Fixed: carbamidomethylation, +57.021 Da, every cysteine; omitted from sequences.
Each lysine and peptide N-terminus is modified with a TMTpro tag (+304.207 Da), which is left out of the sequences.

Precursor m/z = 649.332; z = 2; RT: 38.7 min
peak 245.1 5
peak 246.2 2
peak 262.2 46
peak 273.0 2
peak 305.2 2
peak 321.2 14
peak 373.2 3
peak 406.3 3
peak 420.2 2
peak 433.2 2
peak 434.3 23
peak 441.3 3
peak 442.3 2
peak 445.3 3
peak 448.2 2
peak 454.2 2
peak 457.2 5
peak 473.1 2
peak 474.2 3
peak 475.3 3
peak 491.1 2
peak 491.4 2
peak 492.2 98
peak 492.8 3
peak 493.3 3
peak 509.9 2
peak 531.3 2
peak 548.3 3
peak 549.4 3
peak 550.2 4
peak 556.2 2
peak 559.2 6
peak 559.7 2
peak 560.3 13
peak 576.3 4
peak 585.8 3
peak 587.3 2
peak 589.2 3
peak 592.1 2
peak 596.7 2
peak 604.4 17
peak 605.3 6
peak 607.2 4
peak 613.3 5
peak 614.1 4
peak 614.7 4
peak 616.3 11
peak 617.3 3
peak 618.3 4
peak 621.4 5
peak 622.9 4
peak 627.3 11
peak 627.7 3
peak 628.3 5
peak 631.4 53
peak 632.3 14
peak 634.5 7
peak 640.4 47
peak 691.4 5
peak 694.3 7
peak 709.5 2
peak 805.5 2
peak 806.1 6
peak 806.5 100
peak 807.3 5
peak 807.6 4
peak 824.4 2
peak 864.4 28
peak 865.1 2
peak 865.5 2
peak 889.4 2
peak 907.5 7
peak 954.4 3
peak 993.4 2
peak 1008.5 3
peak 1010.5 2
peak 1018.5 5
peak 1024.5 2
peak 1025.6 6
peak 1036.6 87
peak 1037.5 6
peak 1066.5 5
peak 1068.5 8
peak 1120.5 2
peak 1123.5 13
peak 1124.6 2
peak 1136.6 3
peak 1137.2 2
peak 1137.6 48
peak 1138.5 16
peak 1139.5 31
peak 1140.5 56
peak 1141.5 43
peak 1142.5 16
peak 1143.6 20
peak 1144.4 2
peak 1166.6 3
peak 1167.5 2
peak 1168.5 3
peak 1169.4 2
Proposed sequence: EGLSDTESR, firm
PTMs: only the fixed ones
Chemical formula: C46[13C]7H89N13[15N]2O22
Theoretical neutral mass: 1296.6482 Da
Share of listed intensity explained: 49%
Species: Streptomyces formicae
Explained peaks: 262.2 y2; 492.2 y4; 607.2 y5; 694.3 y6; 864.4 y8; 434.3 b1; 491.4 b2; 604.4 b3; 691.4 b4; 806.5 b5; 907.5 b6; 1036.6 b7; 1123.5 b8; 245.1 y2-NH3; 373.2 y3-H2O; 1018.5 b7-H2O; 406.3 a1; 576.3 a3; 1008.5 a7; 640.4 precursor-H2O++; 605.3 b3 iso1; 1037.5 b7 iso1; 1124.6 b8 iso1

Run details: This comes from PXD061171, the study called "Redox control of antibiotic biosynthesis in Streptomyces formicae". In terms of species, the sample is from Streptomyces formicae. The sample: material: whole-cell biomass; medium: SFM agar; time: 5 days growth. The proteins were cleaved with trypsin. Run on Orbitrap Eclipse, fragmented with CID. MS2 resolution: low (0.5 m/z tolerance).